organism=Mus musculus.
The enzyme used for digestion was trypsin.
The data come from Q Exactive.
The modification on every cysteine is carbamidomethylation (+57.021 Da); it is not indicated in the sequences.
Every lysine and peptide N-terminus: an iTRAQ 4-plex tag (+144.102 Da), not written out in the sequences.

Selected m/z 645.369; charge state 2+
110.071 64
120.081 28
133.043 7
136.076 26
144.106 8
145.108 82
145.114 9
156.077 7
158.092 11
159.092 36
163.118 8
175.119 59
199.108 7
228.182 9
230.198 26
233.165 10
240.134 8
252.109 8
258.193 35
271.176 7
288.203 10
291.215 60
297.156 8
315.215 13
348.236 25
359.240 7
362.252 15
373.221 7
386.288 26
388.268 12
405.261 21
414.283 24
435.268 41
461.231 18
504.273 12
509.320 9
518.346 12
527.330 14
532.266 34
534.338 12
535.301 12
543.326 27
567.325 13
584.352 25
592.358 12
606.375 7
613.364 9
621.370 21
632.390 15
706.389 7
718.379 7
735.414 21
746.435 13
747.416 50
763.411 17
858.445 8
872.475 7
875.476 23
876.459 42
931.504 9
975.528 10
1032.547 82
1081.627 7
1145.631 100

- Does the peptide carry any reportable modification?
  None to report.

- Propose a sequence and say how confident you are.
  1. LGVEYGPAAIR (confident, 99%)

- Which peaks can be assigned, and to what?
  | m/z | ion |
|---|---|
| 145.108 | whole tag |
| 1032.547 | y10 |
| 175.119 | y1 |
| 747.416 | y7 |
| 876.459 | y8 |
| 258.193 | b1 |
| 543.326 | b4 |
| 386.288 | a3 |
| 136.076 | Y immonium |
| 230.198 | a1 |
| 584.352 | y6 |
| 414.283 | b3 |
| 735.414 | a6 |
| 763.411 | b6 |
| 527.330 | y5 |
| 315.215 | b2 |
| 567.325 | y6-NH3 |
| 158.092 | y1-NH3 |
| 975.528 | y9 |
| 288.203 | y2 |
| 931.504 | b8 |
| 297.156 | int(GPAA) |
| 858.445 | y8-H2O |
| 240.134 | int(PAA) |
| 706.389 | b5 |
| 271.176 | y2-NH3 |
| 359.240 | y3 |